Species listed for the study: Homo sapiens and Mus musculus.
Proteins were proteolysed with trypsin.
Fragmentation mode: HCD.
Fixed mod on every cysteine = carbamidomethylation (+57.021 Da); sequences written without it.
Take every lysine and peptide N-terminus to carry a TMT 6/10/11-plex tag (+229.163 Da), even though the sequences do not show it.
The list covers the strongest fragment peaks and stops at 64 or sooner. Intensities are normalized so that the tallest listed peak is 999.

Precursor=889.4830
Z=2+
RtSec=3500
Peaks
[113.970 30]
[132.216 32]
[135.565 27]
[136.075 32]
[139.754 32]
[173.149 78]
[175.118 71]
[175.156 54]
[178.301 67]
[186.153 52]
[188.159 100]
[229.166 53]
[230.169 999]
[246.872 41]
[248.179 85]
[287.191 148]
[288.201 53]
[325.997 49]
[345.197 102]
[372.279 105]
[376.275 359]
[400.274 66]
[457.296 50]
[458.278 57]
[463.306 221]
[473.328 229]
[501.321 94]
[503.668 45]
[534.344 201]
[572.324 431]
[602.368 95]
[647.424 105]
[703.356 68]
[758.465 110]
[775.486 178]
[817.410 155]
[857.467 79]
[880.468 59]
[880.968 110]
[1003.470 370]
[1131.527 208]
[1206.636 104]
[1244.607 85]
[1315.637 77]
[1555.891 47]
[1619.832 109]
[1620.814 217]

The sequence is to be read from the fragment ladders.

The precursor ion at m/z 889.4830 carries charge 2+, so its neutral mass is 1776.951 Da.

In the y series, reading runs from the C-terminus and begins at water plus a proton (19.018):
y1 376.275: +357.257 = K(+229.16)
y2 463.306: +87.031 = S
y3 534.344: +71.038 = A
y4 647.424: +113.080 = L/I
y5 775.486: +128.062 = Q
y(n) 1206.636: +431.150 = a gap, left open
Going from the last y ion to the whole peptide (MH+): 571.32 = a gap, left open

Take a proton (1.007) as the start and read the b series from the N-terminus:
b1 287.191: +286.184 = G with the terminal +229.16
b2 400.274: +113.083 = L/I
b3 457.296: +57.022 = G
b4 572.324: +115.028 = D
b5 703.356: +131.032 = M
b6 817.410: +114.054 = N
b(n) 1003.470: +186.060 = tentatively W, or A + D, or E + G, order unknown
b(n) 1131.527: +128.057 = Q
b(n) 1244.607: +113.080 = L/I
b(n) 1315.637: +71.030 = A
Delta mass, final b ion to full peptide (MH+ minus water): 444.31 = a gap, left open

Partial sequence: GLGDMN{186.060}QLASK. Any L could be I.

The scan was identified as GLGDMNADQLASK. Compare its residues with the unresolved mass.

AD accounts for the 186.060 gap (calc. 186.064).
Total: 1776.945 Da calculated, 1776.951 Da from the precursor.

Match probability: 99%
Peaks accounted for: 230.169 [whole tag] | 572.324 [b4] | 1003.470 [b8] | 376.275 [y1] | 463.306 [y2] | 1131.527 [b9] | 534.344 [y3] | 775.486 [y5] | 817.410 [b6] | 287.191 [b1] | 758.465 [y5-NH3] | 880.968 [parent-NH3²⁺] | 647.424 [y4] | 372.279 [a2] | 1206.636 [y9] | 1244.607 [b10] | 1315.637 [b11] | 703.356 [b5] | 400.274 [b2] | 880.468 [parent-H2O²⁺] | 457.296 [b3]